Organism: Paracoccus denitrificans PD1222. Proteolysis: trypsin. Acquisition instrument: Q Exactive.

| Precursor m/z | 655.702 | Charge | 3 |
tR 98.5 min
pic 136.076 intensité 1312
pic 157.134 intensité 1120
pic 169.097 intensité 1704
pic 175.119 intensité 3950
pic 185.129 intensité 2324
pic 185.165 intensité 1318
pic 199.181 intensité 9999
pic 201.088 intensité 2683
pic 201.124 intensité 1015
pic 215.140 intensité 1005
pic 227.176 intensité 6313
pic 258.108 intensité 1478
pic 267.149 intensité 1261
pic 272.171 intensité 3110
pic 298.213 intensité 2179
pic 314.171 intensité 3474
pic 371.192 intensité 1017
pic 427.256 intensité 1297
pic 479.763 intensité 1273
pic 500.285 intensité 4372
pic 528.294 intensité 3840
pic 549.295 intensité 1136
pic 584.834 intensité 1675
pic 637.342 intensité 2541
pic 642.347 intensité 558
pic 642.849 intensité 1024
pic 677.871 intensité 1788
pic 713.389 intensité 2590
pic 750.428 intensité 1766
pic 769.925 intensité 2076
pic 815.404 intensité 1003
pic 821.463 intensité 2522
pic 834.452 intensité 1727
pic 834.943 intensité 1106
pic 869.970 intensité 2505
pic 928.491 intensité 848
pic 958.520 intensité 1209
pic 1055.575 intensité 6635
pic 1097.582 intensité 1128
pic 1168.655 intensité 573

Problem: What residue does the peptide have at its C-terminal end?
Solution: Arginine (R).

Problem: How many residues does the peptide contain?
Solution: The peptide has 18 residues.

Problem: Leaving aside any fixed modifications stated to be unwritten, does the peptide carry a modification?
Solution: No, none.

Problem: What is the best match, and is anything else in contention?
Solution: LLAELAADLPHALHPLDR [0.99]

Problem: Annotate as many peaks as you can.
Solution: 199.18 = a2, 1055.58 = y9, 227.18 = b2, 500.29 = y4, 175.12 = y1, 528.29 = y9++, 314.17 = int LAE, 201.09 = int AE, 713.39 = y13++, 637.34 = y5, 821.46 = y7, 869.97 = y16++, 185.13 = int LA, 298.21 = b3, 769.93 = y14++, 677.87 = y12++, 750.43 = y6, 834.45 = y15++, 584.83 = y10++, 258.11 = int AAD, 427.26 = b4, 479.76 = y8++, 958.52 = y8, 157.13 = int LA-CO, 371.19 = int LAAD, 1168.66 = y10, 642.35 = y11++

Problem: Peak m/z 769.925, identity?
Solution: The identity of the m/z 769.925 peak is y14++: the last 14 residues (LAADLPHALHPLDR), charge 2+.

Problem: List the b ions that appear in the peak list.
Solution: b2, b3 and b4.